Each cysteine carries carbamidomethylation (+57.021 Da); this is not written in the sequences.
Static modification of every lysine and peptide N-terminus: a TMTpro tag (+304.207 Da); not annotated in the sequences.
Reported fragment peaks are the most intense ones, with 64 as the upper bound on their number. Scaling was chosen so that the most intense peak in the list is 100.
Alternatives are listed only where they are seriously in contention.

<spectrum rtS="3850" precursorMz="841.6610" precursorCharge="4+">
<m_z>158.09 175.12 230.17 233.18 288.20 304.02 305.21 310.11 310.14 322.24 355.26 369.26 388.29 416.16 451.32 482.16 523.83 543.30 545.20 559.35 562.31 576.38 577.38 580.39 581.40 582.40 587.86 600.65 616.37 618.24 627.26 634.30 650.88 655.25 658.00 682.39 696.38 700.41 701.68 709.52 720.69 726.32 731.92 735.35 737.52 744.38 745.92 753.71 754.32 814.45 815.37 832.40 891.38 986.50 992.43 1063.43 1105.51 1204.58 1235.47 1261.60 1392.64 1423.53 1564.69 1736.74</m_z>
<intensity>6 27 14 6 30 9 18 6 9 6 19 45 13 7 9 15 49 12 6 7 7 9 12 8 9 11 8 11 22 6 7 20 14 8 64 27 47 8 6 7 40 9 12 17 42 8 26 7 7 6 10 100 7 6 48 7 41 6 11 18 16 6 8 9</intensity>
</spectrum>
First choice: KPPDAGGCVHGDGDMGVLCPTGCELR
Certainty: very high
Formula: C127[13C]14H229N37[15N]4O45S4 | Monoisotopic mass: 3362.6125 Da | Bond coverage: 20 of 25 | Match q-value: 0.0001 | From protein: Fibrinogen beta chain (Fgb, P14480) | Taxon: Rattus norvegicus | Stretches of unproven order: P2-D4, G13-D14, G22-E24
Peaks accounted for: 158.09 [y1-17] | 175.12 [y1] | 288.20 [y2] | 305.21 [whole tag] | 310.11 [internal-HGD] | 310.14 [internal-PPD] | 369.26 [b1^2+] | 416.16 [internal-CPTG] | 523.83 [b4^2+] | 543.30 [b10^3+] | 545.20 [internal-PTGCE] | 559.35 [b5^2+] | 562.31 [b11^3+] | 587.86 [b6^2+] | 600.65 [b12^3+] | 616.37 [b7^2+] | 634.30 [y5] | 658.00 [b14^3+] | 696.38 [b8^2+] | 701.68 [b15^3+] | 709.52 [a1] | 720.69 [b16^3+] | 735.35 [y6] | 737.52 [b1] | 745.92 [b9^2+] | 753.71 [b17^3+] | 814.45 [b10^2+] | 815.37 [y7-17] | 832.40 [y7] | 986.50 [b14^2+] | 992.43 [y8] | 1105.51 [y9] | 1204.58 [y10] | 1261.60 [y11] | 1392.64 [y12] | 1564.69 [y14] | 1736.74 [y16]

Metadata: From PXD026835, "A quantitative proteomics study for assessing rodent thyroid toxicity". The material is from Rattus norvegicus. The digest was prepared with trypsin. The fragmentation method was HCD, and the measurements were made on Q Exactive HF.